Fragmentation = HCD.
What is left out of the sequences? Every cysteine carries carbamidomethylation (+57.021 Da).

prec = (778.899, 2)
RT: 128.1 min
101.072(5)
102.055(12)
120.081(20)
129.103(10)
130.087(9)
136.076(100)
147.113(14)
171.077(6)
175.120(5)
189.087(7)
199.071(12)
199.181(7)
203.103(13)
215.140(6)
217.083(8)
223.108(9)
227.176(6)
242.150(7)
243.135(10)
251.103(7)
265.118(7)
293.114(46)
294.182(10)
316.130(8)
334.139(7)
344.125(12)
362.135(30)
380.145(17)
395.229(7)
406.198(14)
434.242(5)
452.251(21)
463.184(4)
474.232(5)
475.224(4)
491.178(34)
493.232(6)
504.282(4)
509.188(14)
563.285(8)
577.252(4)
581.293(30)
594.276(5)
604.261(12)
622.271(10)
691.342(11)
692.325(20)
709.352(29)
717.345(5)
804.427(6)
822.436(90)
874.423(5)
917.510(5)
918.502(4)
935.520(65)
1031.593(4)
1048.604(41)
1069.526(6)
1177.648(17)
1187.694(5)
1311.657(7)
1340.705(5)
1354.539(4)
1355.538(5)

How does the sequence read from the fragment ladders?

The precursor m/z of 778.899 at charge 2+ translates to a neutral mass of 1555.783 Da.

y series read C-terminus first; origin at water plus a proton (19.018):
y1 147.113: +128.095 = K
y2 294.182: +147.069 = F
y3 395.229: +101.047 = T
y4 452.251: +57.022 = G
y5 581.293: +129.042 = E
y6 709.352: +128.059 = Q
y7 822.436: +113.084 = L/I
y8 935.520: +113.084 = L/I
y9 1048.604: +113.084 = L/I
y10 1177.648: +129.044 = E
y11 1340.705: +163.057 = Y
Step from the last y ion to MH+: 216.09 = a gap consistent with D + T, or E + S

Starting from a proton (1.007), the b series reads from the N-terminus:
b2 217.083: +216.076 = a gap consistent with D + T, or E + S
b3 380.145: +163.062 = Y
b4 509.188: +129.043 = E
b5 622.271: +113.083 = L/I

Result: <216.076>YELLLQEGTFK, incomplete where a mass is shown. Leu and Ile weigh the same, so both are written L.

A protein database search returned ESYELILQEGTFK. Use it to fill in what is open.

Gap 216.076 -> ES (216.075)
Calculated mass 1555.777 Da; observed 1555.783 Da.

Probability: 99%
Peak identities:
  101.07 Q immonium
  102.06 a1
  120.08 F immonium
  129.10 y1-H2O
  130.09 y1-NH3
  136.08 Y immonium
  147.11 y1
  189.09 a2
  199.07 b2-H2O
  199.18 LI-CO internal
  215.14 EL-CO internal
  217.08 b2
  223.11 SY-CO internal
  227.18 LI internal
  242.15 LQ internal
  243.14 EL internal
  251.10 SY internal
  265.12 YE-CO internal
  293.11 YE internal
  294.18 y2
  362.14 b3-H2O
  380.15 b3
  395.23 y3
  406.20 YEL internal
  434.24 y4-H2O
  452.25 y4
  491.18 b4-H2O
  493.23 SYEL internal
  509.19 b4
  563.29 y5-H2O
  581.29 y5
  594.28 a5
  604.26 b5-H2O
  622.27 b5
  691.34 y6-H2O
  692.33 y6-NH3
  709.35 y6
  717.35 b6-H2O
  804.43 y7-H2O
  822.44 y7
  917.51 y8-H2O
  918.50 y8-NH3
  935.52 y8
  1048.60 y9
  1177.65 y10
  1340.71 y11